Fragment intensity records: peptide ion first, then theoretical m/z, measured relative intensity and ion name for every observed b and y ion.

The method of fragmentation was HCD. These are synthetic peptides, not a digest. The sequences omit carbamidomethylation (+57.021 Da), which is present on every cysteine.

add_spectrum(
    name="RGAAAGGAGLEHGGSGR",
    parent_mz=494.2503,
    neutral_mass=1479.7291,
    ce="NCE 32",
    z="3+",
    ions={175.119: (4.0, "y1"), 232.140: (2.0, "y2"), 242.635: (3.0, "b6 2+"), 271.146: (6.0, "b7 2+"), 285.641: (81.0, "y6 2+"), 306.664: (13.0, "b8 2+"), 319.172: (2.0, "y3"), 335.175: (12.0, "b9 2+"), 350.162: (14.0, "y7 2+"), 356.204: (2.0, "b4"), 376.194: (15.0, "y4"), 391.717: (3.0, "b10 2+"), 406.704: (8.0, "y8 2+"), 427.241: (3.0, "b5"), 433.215: (100.0, "y5"), 435.215: (16.0, "y9 2+"), 456.238: (2.0, "b11 2+"), 470.733: (4.0, "y10 2+"), 484.263: (4.0, "b6"), 499.244: (4.0, "y11 2+"), 524.768: (25.0, "b12 2+"), 527.755: (3.0, "y12 2+"), 541.284: (23.0, "b7"), 553.279: (10.0, "b13 2+"), 563.273: (2.0, "y13 2+"), 570.274: (64.0, "y6"), 581.789: (3.0, "b14 2+"), 612.321: (12.0, "b8"), 625.305: (2.0, "b15 2+"), 653.816: (2.0, "b16 2+"), 662.821: (6.0, "y16 2+"), 669.343: (69.0, "b9"), 699.317: (32.0, "y7"), 782.427: (25.0, "b10"), 812.401: (3.0, "y8"), 869.422: (6.0, "y9"), 911.469: (50.0, "b11"), 1054.502: (1.0, "y12")}
)

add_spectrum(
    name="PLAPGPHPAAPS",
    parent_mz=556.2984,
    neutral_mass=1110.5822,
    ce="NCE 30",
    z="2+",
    ions={203.103: (65.0, "y2"), 211.144: (76.0, "b2"), 274.140: (10.0, "y3"), 282.181: (74.0, "b3"), 415.711: (4.0, "y9 2+"), 419.732: (11.0, "b9 2+"), 442.230: (18.0, "y5"), 451.230: (7.0, "y10 2+"), 455.251: (21.0, "b10 2+"), 579.289: (3.0, "y6"), 670.367: (15.0, "b7"), 676.341: (5.0, "y7"), 733.363: (12.0, "y8"), 830.416: (100.0, "y9"), 838.457: (7.0, "b9"), 901.453: (56.0, "y10"), 909.494: (37.0, "b10"), 1014.537: (11.0, "y11")}
)

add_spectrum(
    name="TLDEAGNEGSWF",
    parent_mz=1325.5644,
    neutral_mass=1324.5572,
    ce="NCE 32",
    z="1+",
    ions={215.139: (42.0, "b2"), 330.166: (93.0, "b3"), 352.166: (60.0, "y2"), 459.209: (57.0, "b4"), 530.246: (50.0, "b5"), 701.310: (33.0, "b7"), 830.353: (100.0, "b8")}
)

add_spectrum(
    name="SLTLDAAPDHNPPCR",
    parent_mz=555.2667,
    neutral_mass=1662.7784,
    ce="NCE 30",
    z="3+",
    ions={175.119: (12.0, "y1"), 201.123: (53.0, "b2"), 265.131: (2.0, "y4 2+"), 302.171: (21.0, "b3"), 390.682: (16.0, "y6 2+"), 432.202: (8.0, "y3"), 448.196: (3.0, "y7 2+"), 496.722: (75.0, "y8 2+"), 529.255: (76.0, "y4"), 532.241: (34.0, "y9 2+"), 567.759: (40.0, "y10 2+"), 625.273: (100.0, "y11 2+"), 643.298: (20.0, "y5"), 681.815: (45.0, "y12 2+"), 732.338: (97.0, "y13 2+"), 780.357: (11.0, "y6"), 895.384: (3.0, "y7"), 992.437: (51.0, "y8"), 1063.474: (7.0, "y9"), 1134.511: (6.0, "y10"), 1249.538: (3.0, "y11")}
)

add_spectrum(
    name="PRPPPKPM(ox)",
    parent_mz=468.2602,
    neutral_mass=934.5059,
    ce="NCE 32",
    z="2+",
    ions={166.053: (17.0, "y1"), 224.637: (3.0, "b4 2+"), 254.161: (76.0, "b2"), 263.106: (100.0, "y2"), 337.211: (3.0, "b6 2+"), 341.683: (3.0, "y6 2+"), 351.214: (3.0, "b3"), 385.737: (13.0, "b7 2+"), 391.201: (2.0, "y3"), 419.734: (1.0, "y7 2+"), 448.267: (2.0, "b4"), 488.254: (6.0, "y4"), 585.307: (10.0, "y5"), 673.414: (87.0, "b6"), 682.359: (37.0, "y6")}
)

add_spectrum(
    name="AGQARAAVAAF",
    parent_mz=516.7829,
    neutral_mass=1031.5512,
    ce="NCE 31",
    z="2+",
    ions={129.066: (1.0, "b2"), 166.086: (100.0, "y1"), 237.123: (51.0, "y2"), 257.124: (3.0, "b3"), 308.160: (5.0, "y3"), 313.672: (9.0, "b7 2+"), 363.206: (26.0, "b8 2+"), 398.725: (29.0, "b9 2+"), 434.243: (3.0, "b10 2+"), 484.263: (5.0, "b5"), 555.300: (5.0, "b6"), 626.337: (24.0, "b7"), 705.404: (2.0, "y7"), 725.405: (56.0, "b8"), 776.441: (4.0, "y8"), 796.442: (96.0, "b9"), 867.480: (63.0, "b10")}
)

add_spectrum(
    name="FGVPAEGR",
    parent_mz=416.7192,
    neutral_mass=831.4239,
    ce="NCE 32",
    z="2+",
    ions={175.119: (12.0, "y1"), 205.097: (31.0, "b2"), 232.140: (12.0, "y2"), 265.140: (33.0, "y5 2+"), 304.166: (1.0, "b3"), 361.183: (8.0, "y3"), 432.220: (22.0, "y4"), 529.273: (100.0, "y5"), 628.341: (3.0, "y6"), 685.363: (10.0, "y7")}
)